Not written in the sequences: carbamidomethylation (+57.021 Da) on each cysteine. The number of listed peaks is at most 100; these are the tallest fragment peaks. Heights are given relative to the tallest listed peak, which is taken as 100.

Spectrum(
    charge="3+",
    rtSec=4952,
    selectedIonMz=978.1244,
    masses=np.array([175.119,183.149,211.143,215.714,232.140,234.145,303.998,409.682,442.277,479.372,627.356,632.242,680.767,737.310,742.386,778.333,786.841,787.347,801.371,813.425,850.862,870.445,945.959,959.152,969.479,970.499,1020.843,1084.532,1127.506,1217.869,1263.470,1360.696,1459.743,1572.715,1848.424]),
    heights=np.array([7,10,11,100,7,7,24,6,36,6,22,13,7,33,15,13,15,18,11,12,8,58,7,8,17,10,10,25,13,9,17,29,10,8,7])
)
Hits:
#1 SSGSGSHGSSSSSGNPLVYLDVGADGQPLGR 90%
Elemental formula: C120H190N38O48 | Calculated mass: 2931.3595 Da | Mass error: -2.8 ppm | Intensity explained: 60% | Backbone bonds with an ion: 12 of 30 | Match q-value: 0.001 | Protein: Peptidyl-prolyl cis-trans isomerase F, mitochondrial (PPIF, P30404) | Species: Bos taurus | Specificity: one end was not made by the enzyme
Annotated peaks:
m/z 175.119: y1
m/z 183.149: internal PL-28
m/z 211.143: internal PL
m/z 232.140: y2
m/z 442.277: y4
m/z 627.356: y6
m/z 632.242: b15^2+
m/z 680.767: b16^2+
m/z 737.310: b17^2+
m/z 742.386: y7
m/z 778.333: b18-17^2+
m/z 786.841: b18^2+
m/z 787.347: b18^2+ iso1
m/z 813.425: y8
m/z 870.445: y9
m/z 1084.532: y11
m/z 1263.470: b15
m/z 1360.696: y13
m/z 1459.743: y14
m/z 1572.715: b18

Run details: The specimen is from Bos taurus. The sample: material: testes parenchyma. The sample was digested using trypsin. Spectra were recorded on Q Exactive using HCD fragmentation.